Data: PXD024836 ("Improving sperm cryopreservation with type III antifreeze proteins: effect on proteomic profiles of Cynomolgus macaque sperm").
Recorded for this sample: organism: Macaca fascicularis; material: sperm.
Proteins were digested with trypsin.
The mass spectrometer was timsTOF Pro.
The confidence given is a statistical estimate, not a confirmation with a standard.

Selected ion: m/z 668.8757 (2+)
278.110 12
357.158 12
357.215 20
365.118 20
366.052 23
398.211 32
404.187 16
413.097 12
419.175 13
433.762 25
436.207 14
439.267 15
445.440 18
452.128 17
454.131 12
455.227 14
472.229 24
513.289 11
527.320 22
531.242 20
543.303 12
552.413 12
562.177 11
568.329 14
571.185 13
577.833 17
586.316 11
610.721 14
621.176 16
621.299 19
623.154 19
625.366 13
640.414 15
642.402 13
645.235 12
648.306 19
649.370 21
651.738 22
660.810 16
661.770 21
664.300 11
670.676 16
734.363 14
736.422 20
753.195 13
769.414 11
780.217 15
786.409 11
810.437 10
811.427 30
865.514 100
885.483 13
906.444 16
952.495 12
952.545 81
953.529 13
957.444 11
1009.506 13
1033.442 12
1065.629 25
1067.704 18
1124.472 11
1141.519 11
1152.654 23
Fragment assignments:
m/z 527.320: y5
m/z 640.414: y6
m/z 865.514: y8
m/z 952.545: y9
m/z 1065.629: y10
m/z 1152.654: y11
m/z 625.366: y12(2+)
m/z 472.229: b5
m/z 810.437: b8
m/z 952.495: b10
m/z 439.267: y4-17
m/z 568.329: y11-17(2+)
Top candidate: SPSLSPQLAAPIR
Certainty: 0.99
Other possibilities: n/a
Mods: none | Elemental formula: C59H101N17O18 | Monoisotopic mass: 1335.7510 Da | Error: -10.6 ppm | Intensity explained: 30% | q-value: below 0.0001